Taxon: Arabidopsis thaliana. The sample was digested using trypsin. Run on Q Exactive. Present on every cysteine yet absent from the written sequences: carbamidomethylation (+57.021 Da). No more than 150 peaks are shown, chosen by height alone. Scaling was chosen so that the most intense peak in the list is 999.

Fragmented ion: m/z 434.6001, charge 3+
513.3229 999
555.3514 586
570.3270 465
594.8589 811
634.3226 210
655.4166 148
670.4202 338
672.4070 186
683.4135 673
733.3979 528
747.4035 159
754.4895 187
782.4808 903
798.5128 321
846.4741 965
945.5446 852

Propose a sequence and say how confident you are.
* LYGGIKDVLVPK - 99%

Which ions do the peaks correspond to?
513.3229 y10²⁺, 846.4741 b8, 594.8589 y11²⁺, 670.4202 y6, 798.5128 y7, 747.4035 b7